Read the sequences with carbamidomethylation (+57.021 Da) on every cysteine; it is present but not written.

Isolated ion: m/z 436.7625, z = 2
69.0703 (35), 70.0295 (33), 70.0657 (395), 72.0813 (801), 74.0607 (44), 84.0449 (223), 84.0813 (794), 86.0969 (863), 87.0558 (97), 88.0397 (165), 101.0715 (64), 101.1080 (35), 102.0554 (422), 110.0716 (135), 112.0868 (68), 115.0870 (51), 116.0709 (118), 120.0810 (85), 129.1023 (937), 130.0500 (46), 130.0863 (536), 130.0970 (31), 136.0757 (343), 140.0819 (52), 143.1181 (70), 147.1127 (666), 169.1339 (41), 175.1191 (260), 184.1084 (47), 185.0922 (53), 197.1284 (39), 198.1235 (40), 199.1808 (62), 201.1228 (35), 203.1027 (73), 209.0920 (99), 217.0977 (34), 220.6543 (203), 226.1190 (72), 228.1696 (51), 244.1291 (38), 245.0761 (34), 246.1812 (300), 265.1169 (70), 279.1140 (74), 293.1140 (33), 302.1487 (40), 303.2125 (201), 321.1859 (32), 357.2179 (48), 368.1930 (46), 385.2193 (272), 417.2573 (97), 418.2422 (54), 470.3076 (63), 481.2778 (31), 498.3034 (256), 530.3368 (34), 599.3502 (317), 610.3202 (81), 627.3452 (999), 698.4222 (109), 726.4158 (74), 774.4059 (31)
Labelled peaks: 147.1127 y1 +K, 246.1812 y2 +V, 130.0500 b1 +[+27.9949]-T, 385.2193 b3 +VR, 498.3034 b4 +L, 627.3452 b5 +E, 726.4158 b6 +V, 129.1023 y1-H2O, 130.0863 y1-NH3, 228.1696 y2-H2O, 368.1930 b3-NH3, 481.2778 b4-NH3, 610.3202 b5-NH3, 102.0554 a1, 201.1228 a2, 470.3076 a4, 599.3502 a5, 698.4222 a6, 72.0813 immonium V, 74.0607 immonium T, 84.0449 immonium E-H2O, 84.0813 immonium K-NH3, 86.0969 immonium L/I, 101.1080 immonium K, 112.0868 immonium R-NH3
Candidate peptides:
- [+27.9949]-TVRLEVK - low, 40%
- [+27.9949]-TVLREVK - very low, 30%
Two adjacent residues could be the other way round.
Precursor neutral mass: 871.510 Da

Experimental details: Digestion: trypsin. Acquired on Q Exactive HF with HCD.